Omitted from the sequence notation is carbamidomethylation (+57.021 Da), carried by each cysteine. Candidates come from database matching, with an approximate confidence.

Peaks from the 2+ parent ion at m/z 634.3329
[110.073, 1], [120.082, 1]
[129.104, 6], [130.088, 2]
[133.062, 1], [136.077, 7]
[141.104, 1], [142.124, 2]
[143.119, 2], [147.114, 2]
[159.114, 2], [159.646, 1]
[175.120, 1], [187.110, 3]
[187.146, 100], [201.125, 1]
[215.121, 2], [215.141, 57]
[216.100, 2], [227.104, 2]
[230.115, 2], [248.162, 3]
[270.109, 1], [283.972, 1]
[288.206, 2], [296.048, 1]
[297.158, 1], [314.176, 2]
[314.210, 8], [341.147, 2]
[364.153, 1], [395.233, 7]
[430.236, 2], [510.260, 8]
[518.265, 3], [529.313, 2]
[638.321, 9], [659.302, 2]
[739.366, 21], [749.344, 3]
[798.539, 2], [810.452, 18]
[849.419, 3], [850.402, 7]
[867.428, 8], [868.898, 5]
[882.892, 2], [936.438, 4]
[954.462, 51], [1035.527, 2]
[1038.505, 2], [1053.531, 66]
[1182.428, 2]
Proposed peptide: TIVSQTQDFTK
Match confidence: 0.99
Not ruled out: n/a
Mods: none
Precursor error: +4.5 ppm
Matched intensity: 83%
Protein match: Platelet endothelial cell adhesion molecule (PECAM1, P16284)
Residues: 364-374
Precursor neutral mass: 1266.651 Da
Order not shown by the fragments: T1-I2
Matched peaks:
ion	m/z
immonium F	120.082
y1-H2O	129.104
y1-NH3	130.088
y1	147.114
VS-CO internal	159.114
VS internal	187.110
a2	187.146
b2	215.141
SQ internal	216.100
QT internal	230.115
y2	248.162
b3	314.210
DFT internal	364.153
y3	395.233
y4	510.260
y9-H2O++	518.265
y5	638.321
y6	739.366
y7-H2O	849.419
y7-NH3	850.402
y7	867.428
y8	954.462
y9-H2O	1035.527
y9	1053.531

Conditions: The sample analysed here came from Homo sapiens. The data were collected using HCD fragmentation.